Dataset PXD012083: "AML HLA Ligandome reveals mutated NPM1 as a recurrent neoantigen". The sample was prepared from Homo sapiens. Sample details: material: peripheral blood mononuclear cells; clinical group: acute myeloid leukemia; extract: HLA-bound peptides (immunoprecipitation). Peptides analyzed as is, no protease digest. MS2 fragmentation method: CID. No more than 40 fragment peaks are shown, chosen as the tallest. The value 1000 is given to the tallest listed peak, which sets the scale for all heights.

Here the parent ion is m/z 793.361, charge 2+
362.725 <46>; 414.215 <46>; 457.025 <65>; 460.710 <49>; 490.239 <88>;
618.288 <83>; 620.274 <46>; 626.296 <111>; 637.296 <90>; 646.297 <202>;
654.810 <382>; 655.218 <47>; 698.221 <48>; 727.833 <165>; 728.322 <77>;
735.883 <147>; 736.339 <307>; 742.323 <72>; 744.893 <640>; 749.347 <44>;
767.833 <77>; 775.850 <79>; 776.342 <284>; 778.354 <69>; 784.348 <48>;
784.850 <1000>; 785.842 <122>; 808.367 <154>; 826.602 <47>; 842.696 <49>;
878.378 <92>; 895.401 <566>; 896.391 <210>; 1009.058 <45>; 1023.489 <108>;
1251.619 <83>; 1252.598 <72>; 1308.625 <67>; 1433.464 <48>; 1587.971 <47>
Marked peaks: y5 (490.239), y6 (637.296), y8 (808.367), y9 (895.401), y10 (1023.489), y12++ (626.296), y13 (1308.625), y13++ (654.810), y14++ (736.339), b7 (778.354), y6-NH3 (620.274), y9-NH3 (878.378), y13-NH3++ (646.297), y14-NH3++ (727.833), prec-H2O++ (784.348), prec-NH3++ (784.850), internal-GPMK (414.215)
Candidate: NYGPMKSGNFGGSRN
Conf.: 0.99
Modified residues: none; Chemical formula: C66H100N22O22S; Intensity explained: 59%; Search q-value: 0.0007; Protein match: Heterogeneous nuclear ribonucleoproteins A2/B1 (HNRNPA2B1, P22626); Organism: Homo sapiens; Precursor neutral mass: 1584.707 Da